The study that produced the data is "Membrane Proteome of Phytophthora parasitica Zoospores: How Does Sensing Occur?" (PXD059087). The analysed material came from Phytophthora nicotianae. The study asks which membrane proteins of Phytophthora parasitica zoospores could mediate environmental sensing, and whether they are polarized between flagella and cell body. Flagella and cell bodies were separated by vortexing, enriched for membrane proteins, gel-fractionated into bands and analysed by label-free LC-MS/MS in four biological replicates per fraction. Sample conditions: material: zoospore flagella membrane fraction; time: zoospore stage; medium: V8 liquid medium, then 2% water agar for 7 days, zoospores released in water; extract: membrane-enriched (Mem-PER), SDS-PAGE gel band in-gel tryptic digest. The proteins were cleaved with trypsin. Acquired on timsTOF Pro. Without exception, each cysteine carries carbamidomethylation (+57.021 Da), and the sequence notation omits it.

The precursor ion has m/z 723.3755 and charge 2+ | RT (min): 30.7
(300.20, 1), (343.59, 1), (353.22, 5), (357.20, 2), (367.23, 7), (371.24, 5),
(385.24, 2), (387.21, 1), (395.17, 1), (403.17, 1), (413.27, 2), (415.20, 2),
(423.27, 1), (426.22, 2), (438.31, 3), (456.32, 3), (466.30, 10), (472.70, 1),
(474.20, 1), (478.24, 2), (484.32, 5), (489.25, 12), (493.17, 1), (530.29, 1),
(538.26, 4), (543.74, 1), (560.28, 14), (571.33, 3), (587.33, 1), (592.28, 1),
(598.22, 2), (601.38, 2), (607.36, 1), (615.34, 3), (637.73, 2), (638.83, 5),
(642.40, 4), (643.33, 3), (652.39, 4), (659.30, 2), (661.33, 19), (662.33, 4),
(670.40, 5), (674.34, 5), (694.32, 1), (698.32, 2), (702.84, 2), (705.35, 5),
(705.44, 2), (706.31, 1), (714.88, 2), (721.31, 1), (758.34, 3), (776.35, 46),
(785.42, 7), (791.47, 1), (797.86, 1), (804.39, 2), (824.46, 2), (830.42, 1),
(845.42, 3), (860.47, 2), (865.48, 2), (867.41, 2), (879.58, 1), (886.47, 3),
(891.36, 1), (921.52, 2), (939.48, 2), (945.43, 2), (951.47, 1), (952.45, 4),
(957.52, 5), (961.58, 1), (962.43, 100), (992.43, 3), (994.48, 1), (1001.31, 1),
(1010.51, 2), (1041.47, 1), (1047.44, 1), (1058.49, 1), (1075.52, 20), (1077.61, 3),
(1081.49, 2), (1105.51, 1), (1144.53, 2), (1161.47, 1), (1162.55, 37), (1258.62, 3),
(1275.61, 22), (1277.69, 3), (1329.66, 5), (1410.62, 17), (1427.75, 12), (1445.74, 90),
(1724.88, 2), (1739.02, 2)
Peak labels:
mz,ion
353.22,b4-H2O
371.24,b4
387.21,internal-SLW
415.20,y3-NH3
456.32,a5
466.30,b5-H2O
474.20,internal-WDTA
484.32,b5
489.25,y4
538.26,y9(2+)
560.28,y5
642.40,a6
652.39,b6-H2O
661.33,y6
670.40,b6
758.34,y7-H2O
776.35,y7
785.42,b7
886.47,b8
939.48,b9-H2O
957.52,b9
962.43,y8
1058.49,y9-NH3
1075.52,y9
1144.53,y10-H2O
1162.55,y10
1258.62,y11-NH3
1329.66,y12-NH3
1445.74,parent
First choice: VALSLWDTAGQER
Certainty: 0.99
Other candidates: none found
Elemental formula: C63H100N18O21
Monoisotopic mass: 1444.7310 Da
Bond coverage: 7 of 12
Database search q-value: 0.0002
Order taken from the database: V1-L3, G10-R13